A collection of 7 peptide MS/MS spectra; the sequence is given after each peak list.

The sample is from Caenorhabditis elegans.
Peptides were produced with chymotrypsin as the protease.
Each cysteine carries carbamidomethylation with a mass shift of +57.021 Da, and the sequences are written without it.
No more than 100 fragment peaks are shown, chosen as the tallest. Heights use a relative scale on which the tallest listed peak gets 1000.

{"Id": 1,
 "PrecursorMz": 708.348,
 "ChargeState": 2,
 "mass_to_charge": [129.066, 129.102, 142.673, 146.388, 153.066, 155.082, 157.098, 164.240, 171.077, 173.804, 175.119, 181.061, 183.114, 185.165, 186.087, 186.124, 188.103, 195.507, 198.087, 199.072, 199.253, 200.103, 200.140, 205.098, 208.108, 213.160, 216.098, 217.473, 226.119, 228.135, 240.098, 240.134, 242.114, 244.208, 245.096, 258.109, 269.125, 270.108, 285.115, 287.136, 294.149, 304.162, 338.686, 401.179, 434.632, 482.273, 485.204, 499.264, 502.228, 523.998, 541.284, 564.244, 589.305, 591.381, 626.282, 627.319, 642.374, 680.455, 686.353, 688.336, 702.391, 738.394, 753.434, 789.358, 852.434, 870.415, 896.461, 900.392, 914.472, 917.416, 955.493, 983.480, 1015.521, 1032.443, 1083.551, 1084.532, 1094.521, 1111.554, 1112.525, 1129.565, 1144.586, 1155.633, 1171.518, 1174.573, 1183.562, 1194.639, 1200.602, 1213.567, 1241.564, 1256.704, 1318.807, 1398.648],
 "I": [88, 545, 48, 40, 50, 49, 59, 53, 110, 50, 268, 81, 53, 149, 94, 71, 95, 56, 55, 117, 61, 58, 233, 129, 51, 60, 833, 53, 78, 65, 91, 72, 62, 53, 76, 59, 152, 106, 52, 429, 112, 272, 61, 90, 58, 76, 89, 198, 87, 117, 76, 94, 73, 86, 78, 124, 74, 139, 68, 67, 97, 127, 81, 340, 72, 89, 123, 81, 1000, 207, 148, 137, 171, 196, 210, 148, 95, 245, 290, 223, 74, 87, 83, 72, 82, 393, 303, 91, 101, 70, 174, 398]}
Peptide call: TNANTPDRLQQAS - near certain
From protein: Chymotrypsinogen A (P00766)
Identified fragments: 188.10 is a2+; 198.09 is b2-H2O+; 199.07 is b2-NH3+; 216.10 is b2+; 269.13 is b3-H2O+; 270.11 is b3-NH3+; 287.14 is b3+; 401.18 is b4+; 482.27 is PDRL internal; 485.20 is b5-NH3+; 502.23 is b5+; 702.39 is y6+; 738.39 is PDRLQQ internal; 870.42 is b8+; 896.46 is y8-H2O+; 914.47 is y8+; 1015.52 is y9+; 1083.55 is a10+; 1094.52 is b10-NH3+; 1111.55 is b10+; 1129.57 is y10+; 1200.60 is y11+

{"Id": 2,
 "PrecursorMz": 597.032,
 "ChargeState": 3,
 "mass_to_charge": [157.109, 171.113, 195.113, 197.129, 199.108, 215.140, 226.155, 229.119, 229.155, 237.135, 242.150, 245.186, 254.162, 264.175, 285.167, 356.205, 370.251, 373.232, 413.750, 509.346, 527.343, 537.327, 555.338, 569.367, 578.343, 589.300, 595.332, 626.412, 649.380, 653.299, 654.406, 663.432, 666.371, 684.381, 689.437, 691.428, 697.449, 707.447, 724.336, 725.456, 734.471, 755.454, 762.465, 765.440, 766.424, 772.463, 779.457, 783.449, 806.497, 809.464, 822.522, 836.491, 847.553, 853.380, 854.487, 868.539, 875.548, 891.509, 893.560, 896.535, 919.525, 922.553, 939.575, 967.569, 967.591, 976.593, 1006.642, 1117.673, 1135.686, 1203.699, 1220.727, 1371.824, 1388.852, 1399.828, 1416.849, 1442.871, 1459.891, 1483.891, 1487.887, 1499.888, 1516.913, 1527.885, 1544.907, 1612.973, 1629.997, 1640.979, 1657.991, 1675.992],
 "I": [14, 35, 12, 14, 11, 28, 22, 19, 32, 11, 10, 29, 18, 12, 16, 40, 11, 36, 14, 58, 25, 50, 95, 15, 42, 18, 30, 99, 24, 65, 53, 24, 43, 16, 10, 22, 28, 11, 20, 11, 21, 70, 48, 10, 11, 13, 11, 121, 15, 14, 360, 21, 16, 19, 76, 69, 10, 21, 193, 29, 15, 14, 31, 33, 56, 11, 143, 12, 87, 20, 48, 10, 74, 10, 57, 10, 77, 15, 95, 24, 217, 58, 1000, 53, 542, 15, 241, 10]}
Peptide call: RQAKAVEIAPRPVAGLL - near certain
From protein: Large ribosomal subunit protein eL13 (rpl-13, P91128)
Identified fragments: 171.11 is AV internal; 197.13 is PV internal; 229.12 is VE internal; 242.15 is AGL internal; 245.19 is y2+; 254.16 is PR internal; 285.17 is b2+; 356.21 is b3+; 527.34 is a5+; 537.33 is b5-H2O+; 555.34 is b5+; 569.37 is y6+; 578.34 is PRPVAG internal; 626.41 is a6+; 654.41 is b6+; 755.45 is a7+; 765.44 is b7-H2O+; 766.42 is b7-NH3+; 783.45 is b7+; 822.52 is y8+; 868.54 is a8+; 893.56 is y9+; 896.54 is b8+; 939.58 is a9+; 967.57 is b9+; 1006.64 is y10+; 1117.67 is y11-H2O+; 1135.69 is y11+; 1203.70 is b11-NH3+; 1220.73 is b11+; 1388.85 is a13+; 1399.83 is b13-NH3+; 1416.85 is b13+; 1459.89 is a14+; 1487.89 is b14+; 1516.91 is a15+; 1527.89 is b15-NH3+; 1544.91 is b15+; 1630.00 is a16+; 1657.99 is b16+

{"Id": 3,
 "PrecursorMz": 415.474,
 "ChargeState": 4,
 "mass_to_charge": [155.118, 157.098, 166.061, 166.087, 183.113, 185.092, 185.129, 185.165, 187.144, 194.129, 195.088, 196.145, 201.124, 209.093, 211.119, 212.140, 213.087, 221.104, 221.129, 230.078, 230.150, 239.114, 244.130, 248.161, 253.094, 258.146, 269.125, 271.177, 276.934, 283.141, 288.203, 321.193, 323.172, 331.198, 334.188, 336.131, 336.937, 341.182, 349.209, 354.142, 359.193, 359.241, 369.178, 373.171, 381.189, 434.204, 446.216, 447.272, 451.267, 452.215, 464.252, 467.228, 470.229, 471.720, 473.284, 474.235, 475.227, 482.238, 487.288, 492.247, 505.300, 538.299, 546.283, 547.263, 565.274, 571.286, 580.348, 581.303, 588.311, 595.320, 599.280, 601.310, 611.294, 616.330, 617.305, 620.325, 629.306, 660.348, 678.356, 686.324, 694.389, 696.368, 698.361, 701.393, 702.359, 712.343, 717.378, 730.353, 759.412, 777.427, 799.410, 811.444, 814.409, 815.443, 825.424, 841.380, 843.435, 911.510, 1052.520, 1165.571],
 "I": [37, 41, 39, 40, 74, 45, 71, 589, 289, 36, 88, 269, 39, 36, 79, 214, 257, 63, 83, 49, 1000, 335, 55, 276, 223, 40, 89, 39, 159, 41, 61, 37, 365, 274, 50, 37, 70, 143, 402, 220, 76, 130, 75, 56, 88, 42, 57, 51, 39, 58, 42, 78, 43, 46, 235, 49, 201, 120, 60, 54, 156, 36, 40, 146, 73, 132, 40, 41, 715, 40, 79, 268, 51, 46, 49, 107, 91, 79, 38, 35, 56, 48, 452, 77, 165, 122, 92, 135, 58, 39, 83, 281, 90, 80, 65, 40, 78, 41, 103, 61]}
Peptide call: VITHDKTFPDGVTKT - near certain
From protein: Small ribosomal subunit protein eS6 (rps-6, Q9NEN6)
Identified fragments: 185.17 is a2+; 230.15 is y2-H2O+; 248.16 is y2+; 258.15 is GVT internal; 331.20 is y3-H2O+; 336.13 is THD-H2O internal; 349.21 is y3+; 354.14 is THD internal; 359.19 is y7++; 369.18 is PDGV internal; 373.17 is DGVT internal; 381.19 is HDK internal; 451.27 is b4+; 467.23 is ITHD internal; 470.23 is PDGVT internal; 482.24 is THDK internal; 487.29 is y5-H2O+; 492.25 is DKTF internal; 505.30 is y5+; 538.30 is y10-H2O++; 620.33 is y6+; 694.39 is b6+; 717.38 is y7+; 777.43 is b7-H2O+

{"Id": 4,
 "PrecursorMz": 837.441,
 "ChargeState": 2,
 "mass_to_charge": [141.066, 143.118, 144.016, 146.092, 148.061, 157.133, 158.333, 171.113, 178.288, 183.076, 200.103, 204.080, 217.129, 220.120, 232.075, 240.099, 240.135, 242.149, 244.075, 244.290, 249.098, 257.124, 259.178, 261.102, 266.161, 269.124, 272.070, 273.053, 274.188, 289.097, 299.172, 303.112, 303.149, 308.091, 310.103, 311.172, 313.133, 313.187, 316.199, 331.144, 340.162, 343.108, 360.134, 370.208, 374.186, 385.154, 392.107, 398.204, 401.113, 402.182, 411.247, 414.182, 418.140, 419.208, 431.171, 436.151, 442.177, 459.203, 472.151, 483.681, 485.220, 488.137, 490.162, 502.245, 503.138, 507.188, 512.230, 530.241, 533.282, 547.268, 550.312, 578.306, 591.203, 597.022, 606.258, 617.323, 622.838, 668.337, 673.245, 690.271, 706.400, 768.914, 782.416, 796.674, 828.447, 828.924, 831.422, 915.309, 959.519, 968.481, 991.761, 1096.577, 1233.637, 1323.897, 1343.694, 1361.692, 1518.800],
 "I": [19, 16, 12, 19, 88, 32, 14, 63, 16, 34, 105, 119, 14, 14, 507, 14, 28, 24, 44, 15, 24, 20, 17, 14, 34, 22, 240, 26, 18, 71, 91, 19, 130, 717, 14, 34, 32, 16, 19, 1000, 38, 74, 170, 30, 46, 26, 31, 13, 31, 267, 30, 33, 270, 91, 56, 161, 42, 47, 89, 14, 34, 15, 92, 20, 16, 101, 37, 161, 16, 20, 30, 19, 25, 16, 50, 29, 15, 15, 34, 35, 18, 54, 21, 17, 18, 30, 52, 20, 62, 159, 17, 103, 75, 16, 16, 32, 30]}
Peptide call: ALQQHKGELEEVRH - very likely
From protein: Lamin-1 (lmn-1, Q21443)
Identified fragments: 157.13 is a2+; 313.19 is b3+; 411.25 is y3+; 550.31 is a5+; 578.31 is b5+; 617.32 is y10++; 706.40 is b6+; 782.42 is y6+; 828.92 is p-NH3++; 968.48 is y8+; 1096.58 is y9+; 1233.64 is y10+; 1343.69 is y11-H2O+; 1361.69 is y11+; 1518.80 is b13+

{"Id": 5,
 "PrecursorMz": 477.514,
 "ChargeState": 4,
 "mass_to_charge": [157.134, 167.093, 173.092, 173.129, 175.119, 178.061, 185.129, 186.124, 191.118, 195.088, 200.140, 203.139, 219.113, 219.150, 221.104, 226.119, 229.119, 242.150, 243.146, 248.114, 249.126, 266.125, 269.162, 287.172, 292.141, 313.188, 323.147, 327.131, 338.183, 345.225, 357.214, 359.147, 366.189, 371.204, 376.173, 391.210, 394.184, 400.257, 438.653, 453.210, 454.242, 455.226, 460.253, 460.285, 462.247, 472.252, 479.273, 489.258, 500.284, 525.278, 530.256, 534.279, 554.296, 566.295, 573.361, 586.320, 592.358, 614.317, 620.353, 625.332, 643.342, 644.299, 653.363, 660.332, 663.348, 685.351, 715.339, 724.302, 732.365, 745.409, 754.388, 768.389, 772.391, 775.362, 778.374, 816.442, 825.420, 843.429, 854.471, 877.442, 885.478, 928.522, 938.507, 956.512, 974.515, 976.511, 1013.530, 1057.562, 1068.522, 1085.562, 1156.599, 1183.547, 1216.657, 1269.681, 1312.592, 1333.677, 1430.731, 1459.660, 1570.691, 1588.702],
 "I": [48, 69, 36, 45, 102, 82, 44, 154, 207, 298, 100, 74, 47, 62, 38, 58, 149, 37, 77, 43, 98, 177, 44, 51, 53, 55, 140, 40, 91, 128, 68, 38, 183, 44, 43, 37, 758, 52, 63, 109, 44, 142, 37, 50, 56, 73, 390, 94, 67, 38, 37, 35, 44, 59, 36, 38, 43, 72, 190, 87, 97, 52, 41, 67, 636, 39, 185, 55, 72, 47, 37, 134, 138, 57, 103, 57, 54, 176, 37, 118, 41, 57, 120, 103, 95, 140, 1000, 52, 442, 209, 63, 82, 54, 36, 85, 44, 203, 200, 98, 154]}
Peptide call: GHAGAIIAGGKGTAGDKIEAL - near certain
From protein: Succinate--CoA ligase [ADP/GDP-forming] subunit alpha, mitochondrial (sucl-2, O02642)
Identified fragments: 167.09 is a2+; 185.13 is y2-H2O+; 195.09 is b2+; 203.14 is y2+; 242.15 is GAI internal; 243.15 is GGK internal; 248.11 is b3-H2O+; 266.13 is b3+; 269.16 is KGT-H2O internal; 287.17 is KGT internal; 313.19 is AGAI internal; 323.15 is b4+; 357.21 is DKI internal; 366.19 is a5+; 376.17 is b5-H2O+; 394.18 is b5+; 489.26 is b6-H2O+; 573.36 is y5+; 592.36 is a7+; 620.35 is b7+; 745.41 is y7+; 816.44 is y8+; 956.51 is y10-H2O+; 974.52 is y10+; 1216.66 is y13+; 1269.68 is y14-H2O+

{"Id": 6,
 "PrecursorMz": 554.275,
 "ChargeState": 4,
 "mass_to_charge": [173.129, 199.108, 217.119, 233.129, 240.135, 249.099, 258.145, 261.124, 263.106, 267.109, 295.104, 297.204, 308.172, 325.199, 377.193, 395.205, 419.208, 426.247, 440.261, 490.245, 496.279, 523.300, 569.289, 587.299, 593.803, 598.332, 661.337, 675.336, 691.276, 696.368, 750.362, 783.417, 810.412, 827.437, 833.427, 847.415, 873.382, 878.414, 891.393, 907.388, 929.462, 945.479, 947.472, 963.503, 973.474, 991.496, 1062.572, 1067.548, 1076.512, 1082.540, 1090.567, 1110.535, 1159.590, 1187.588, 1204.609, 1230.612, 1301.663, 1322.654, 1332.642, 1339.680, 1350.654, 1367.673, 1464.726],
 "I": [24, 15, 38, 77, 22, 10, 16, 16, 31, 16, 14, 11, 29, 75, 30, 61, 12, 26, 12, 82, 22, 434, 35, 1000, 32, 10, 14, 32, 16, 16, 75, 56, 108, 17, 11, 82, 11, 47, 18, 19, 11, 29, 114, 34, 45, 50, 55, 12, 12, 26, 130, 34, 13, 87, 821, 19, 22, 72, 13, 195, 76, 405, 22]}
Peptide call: KEHPDRDLVNYPYPARPM(+15.99) - near certain
From protein: ATP synthase F(0) complex subunit B2, mitochondrial (asb-2, Q19126)
Identified fragments: 199.11 is y2-CH4SO+; 233.13 is YP-CO internal; 240.14 is b2-H2O+; 249.10 is EH-H2O internal; 258.15 is b2+; 261.12 is YP internal; 263.11 is y2+; 267.11 is EH internal; 325.20 is PAR internal; 377.19 is b3-H2O+; 395.21 is b3+; 419.21 is y3+; 426.25 is y4-CH4SO+; 490.25 is y4+; 523.30 is y5-CH4SO+; 587.30 is y5+; 593.80 is b10-H2O++; 675.34 is b11-H2O++; 696.37 is PDRDLV internal; 750.36 is y6+; 783.42 is y7-CH4SO+; 847.42 is y7+; 878.41 is b7+; 963.50 is a8+; 991.50 is b8+; 1062.57 is a9+; 1090.57 is b9+; 1159.59 is y10-CH4SO+; 1187.59 is b10-NH3+; 1204.61 is b10+; 1339.68 is a11+; 1350.65 is b11-NH3+; 1367.67 is b11+; 1464.73 is b12+

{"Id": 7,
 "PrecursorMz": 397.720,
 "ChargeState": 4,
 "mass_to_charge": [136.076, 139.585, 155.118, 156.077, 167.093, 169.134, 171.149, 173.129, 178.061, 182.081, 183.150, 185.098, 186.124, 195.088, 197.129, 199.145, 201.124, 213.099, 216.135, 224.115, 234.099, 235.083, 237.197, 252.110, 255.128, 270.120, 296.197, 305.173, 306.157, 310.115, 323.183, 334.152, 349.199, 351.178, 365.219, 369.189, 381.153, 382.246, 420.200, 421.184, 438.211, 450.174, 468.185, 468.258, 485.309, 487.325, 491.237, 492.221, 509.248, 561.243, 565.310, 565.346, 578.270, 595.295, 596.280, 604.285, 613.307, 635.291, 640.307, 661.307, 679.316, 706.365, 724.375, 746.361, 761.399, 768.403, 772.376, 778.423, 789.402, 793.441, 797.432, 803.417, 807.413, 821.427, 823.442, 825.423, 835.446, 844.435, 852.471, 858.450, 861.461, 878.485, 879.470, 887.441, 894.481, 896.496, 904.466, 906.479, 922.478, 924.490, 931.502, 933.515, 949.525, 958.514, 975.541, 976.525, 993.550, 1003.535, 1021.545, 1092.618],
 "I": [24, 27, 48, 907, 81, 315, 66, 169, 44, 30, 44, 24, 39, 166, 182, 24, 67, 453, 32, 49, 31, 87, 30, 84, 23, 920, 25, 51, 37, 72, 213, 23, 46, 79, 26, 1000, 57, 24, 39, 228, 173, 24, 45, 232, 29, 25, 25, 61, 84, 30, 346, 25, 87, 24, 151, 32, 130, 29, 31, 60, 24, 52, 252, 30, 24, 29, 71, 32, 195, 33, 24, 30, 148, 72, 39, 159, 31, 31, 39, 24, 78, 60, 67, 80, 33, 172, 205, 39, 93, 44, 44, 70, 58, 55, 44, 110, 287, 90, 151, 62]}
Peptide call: KGHDASKTVVPVVGGH - near certain
From protein: Malate dehydrogenase, mitochondrial (mdh-2, O02640)
Identified fragments: 156.08 is y1+; 169.13 is VP-CO internal; 171.15 is VV-CO internal; 173.13 is TV-CO internal; 185.10 is y4++; 186.12 is b2+; 195.09 is y2-H2O+; 197.13 is VP internal; 199.15 is VV internal; 201.12 is TV internal; 213.10 is y2+; 216.14 is SK internal; 252.11 is y3-H2O+; 255.13 is b5++; 270.12 is y3+; 296.20 is VVP internal; 305.17 is b3-H2O+; 306.16 is b3-NH3+; 310.12 is GHD internal; 323.18 is b3+; 351.18 is y4-H2O+; 369.19 is y4+; 381.15 is GHDA internal; 420.20 is b4-H2O+; 421.18 is b4-NH3+; 438.21 is b4+; 468.26 is y5+; 491.24 is b5-H2O+; 492.22 is b5-NH3+; 509.25 is b5+; 565.31 is y6+; 578.27 is b6-H2O+; 596.28 is b6+; 706.37 is b7-H2O+; 724.38 is b7+; 797.43 is a8+; 807.41 is b8-H2O+; 825.42 is b8+; 896.50 is a9+; 906.48 is b9-H2O+; 924.49 is b9+